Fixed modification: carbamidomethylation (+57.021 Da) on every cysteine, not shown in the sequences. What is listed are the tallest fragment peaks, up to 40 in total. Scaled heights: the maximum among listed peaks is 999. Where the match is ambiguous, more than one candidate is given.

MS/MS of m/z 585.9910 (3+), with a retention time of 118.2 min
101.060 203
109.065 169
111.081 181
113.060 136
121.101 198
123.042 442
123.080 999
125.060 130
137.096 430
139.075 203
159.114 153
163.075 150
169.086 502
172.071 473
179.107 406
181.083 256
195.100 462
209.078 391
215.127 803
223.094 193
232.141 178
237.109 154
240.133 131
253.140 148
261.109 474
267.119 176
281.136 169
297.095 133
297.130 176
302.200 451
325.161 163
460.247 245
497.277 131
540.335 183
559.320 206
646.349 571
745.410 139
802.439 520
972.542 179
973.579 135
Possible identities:
#1 GNLEASLVGLGVSVVEGR: strong, 90%
Modified residues: none
Calculated mass: 1754.9527 Da
Precursor error: -0.8 ppm
Bonds covered: 8 of 17
Protein: FAD/NAD(P)-binding domain-containing protein (PTTT1_LOCUS20566, A0A8J9TKW6)
Position in protein: 160-177
Neutral mass: 1754.951 Da
Stretches of unproven order: G1-N2, L3-V8, G9-L10, V15-E16, G17-R18
Peak assignments: y6 = 646.349, y8 = 802.439, b2 = 172.071, y4 = 460.247, y5 = 559.320, y10 = 972.542, y2 = 232.141, y7 = 745.410

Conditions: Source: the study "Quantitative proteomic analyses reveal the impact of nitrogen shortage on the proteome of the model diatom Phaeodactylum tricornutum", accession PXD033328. Sample source (organism): Phaeodactylum tricornutum. The sample: strain: Pt1 CCMP2561; material: cells; time: 7 days. Digestion protease: trypsin. The peptide ions were fragmented by HCD; the mass spectrometer was Q Exactive HF.